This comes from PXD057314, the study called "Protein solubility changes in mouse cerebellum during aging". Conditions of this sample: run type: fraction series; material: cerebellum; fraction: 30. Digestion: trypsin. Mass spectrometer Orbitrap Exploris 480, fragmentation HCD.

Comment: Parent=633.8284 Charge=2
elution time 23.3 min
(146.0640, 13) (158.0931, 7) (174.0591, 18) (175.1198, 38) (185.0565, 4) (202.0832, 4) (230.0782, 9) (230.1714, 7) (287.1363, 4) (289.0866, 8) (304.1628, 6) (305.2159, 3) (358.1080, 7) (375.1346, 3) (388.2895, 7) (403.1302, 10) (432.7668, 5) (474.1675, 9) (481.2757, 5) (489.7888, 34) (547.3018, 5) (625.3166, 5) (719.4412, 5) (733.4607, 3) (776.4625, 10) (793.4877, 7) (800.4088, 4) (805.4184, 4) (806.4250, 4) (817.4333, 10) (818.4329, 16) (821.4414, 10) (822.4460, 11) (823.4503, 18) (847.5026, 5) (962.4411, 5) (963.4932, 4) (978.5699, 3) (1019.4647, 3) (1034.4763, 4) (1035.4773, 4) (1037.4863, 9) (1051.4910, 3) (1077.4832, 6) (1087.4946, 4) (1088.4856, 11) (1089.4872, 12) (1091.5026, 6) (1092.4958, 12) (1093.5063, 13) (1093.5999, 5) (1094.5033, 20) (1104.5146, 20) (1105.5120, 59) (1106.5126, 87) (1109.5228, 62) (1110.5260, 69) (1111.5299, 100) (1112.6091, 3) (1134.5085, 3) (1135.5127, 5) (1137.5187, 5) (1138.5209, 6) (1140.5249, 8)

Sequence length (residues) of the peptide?
Length: 8 residues.

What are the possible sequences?
[+42.0106]-MDNAGK[+304.2071]ER
Match confidence: 99%
Also possible: none

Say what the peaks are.
175.1198 -> y1 +R, 304.1628 -> y2 +E, 793.4877 -> y4 +GK[+304.2071], 432.7668 -> y5^2 +A, 978.5699 -> y6 +N, 489.7888 -> y6^2, 1093.5999 -> y7 +D, 547.3018 -> y7^2, 174.0591 -> b1 +[+42.0106]-M, 289.0866 -> b2 +D, 403.1302 -> b3 +N, 474.1675 -> b4 +A, 963.4932 -> b6 +GK[+304.2071], 158.0931 -> y1-17, 287.1363 -> y2-17, 719.4412 -> y3-17, 776.4625 -> y4-17, 847.5026 -> y5-17, 481.2757 -> y6-17^2, 146.0640 -> a1, 375.1346 -> a3, 625.3166 -> p-17^2, 305.2159 -> whole tag

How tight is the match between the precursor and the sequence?
The mass error is +5.0 ppm, as the calculated m/z is 633.8252.

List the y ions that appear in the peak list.
y1, y2, y4, y5, y6 and y7.

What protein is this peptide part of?
Beta-soluble NSF attachment protein (Napb, P28663), residues 1 to 8.